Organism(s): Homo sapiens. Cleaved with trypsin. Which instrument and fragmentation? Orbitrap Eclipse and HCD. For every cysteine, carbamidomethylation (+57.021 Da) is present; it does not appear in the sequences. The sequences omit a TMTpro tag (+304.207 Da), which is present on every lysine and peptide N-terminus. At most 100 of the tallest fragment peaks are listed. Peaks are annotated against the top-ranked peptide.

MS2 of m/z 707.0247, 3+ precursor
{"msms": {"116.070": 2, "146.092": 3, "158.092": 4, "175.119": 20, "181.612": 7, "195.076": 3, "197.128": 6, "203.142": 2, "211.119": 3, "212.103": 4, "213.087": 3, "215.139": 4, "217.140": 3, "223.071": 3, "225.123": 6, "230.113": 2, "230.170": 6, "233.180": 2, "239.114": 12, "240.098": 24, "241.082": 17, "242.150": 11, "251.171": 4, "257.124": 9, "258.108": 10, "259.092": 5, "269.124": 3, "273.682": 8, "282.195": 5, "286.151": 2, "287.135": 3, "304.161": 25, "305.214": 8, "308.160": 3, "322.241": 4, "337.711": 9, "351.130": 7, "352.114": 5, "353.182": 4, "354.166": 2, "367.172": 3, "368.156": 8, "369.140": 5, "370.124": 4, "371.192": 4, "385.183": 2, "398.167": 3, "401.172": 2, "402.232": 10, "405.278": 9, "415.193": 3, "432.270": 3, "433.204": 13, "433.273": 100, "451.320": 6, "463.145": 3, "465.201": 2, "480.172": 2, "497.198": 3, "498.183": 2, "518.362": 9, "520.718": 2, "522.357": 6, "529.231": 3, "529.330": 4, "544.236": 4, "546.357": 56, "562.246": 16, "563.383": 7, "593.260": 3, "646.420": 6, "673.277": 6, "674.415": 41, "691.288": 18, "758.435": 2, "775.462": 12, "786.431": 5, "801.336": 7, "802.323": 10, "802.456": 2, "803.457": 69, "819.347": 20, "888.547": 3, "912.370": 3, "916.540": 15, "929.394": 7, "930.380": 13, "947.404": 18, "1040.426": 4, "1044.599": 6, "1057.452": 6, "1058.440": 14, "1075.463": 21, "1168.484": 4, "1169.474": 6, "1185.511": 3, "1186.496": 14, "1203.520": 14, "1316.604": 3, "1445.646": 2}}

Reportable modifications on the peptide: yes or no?
No.

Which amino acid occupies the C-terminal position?
Arginine [R].

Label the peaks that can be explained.
158.092: y1-NH3
175.119: y1
230.113: int QE-CO
240.098: int QE-H2O
241.082: int EE-H2O
242.150: int LQ
257.124: int QQ
258.108: int QE
259.092: int EE
286.151: y2-H2O
287.135: y2-NH3
304.161: y2
305.214: intact tag
353.182: int LQE-H2O
371.192: int LQE
385.183: int QQQ
401.172: y6-H2O++
405.278: a1
415.193: y3-H2O
433.204: y3
433.273: b1
465.201: y7-H2O++
518.362: a2
529.231: y8-H2O++
529.330: b2-NH3
544.236: y4-H2O
546.357: b2
562.246: y4
593.260: y9-H2O++
646.420: a3
673.277: y5-H2O
674.415: b3
691.288: y5
775.462: a4
786.431: b4-NH3
801.336: y6-H2O
802.323: y6-NH3
803.457: b4
819.347: y6
888.547: a5
916.540: b5
929.394: y7-H2O
930.380: y7-NH3
947.404: y7
1044.599: b6
1057.452: y8-H2O
1058.440: y8-NH3
1075.463: y8
1185.511: y9-H2O
1186.496: y9-NH3
1203.520: y9
1316.604: y10
1445.646: y11

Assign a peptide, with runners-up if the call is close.
QLQELQQQQEEEER (confidence 99%)

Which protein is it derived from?
Nitric oxide-associated protein 1 (NOA1, Q8NC60), residues 90 to 103.

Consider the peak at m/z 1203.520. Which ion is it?
The peak at m/z 1203.520 is y9: the last 9 residues (QQQQEEEER), charge 1+.